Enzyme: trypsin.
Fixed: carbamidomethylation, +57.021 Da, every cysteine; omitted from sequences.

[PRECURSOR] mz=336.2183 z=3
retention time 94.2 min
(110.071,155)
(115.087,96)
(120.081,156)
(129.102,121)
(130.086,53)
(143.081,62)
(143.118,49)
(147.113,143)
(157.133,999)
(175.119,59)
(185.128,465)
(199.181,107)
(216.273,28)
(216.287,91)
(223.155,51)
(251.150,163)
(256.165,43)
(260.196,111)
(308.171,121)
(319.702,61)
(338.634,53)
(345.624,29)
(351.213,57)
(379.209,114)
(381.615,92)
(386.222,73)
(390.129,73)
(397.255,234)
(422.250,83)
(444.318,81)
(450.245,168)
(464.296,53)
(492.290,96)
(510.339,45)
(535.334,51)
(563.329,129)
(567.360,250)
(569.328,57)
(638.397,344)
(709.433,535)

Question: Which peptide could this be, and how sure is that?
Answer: LAIAAGIHLK - 0.99

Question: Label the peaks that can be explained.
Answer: 110.071 (imm(H)); 115.087 (int(AA-CO)); 129.102 (y1-H2O); 130.086 (y1-NH3); 143.081 (int(AA)); 147.113 (y1); 157.133 (a2); 185.128 (b2); 223.155 (int(IH-CO)); 251.150 (int(IH)); 256.165 (int(AIA)); 260.196 (y2); 308.171 (int(GIH)); 319.702 (y6^2); 379.209 (int(AGIH)); 397.255 (y3); 510.339 (y4); 567.360 (y5); 638.397 (y6); 709.433 (y7)

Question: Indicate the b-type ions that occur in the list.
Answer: b2.

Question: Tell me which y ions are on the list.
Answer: y1, y2, y3, y4, y5, y6 and y7.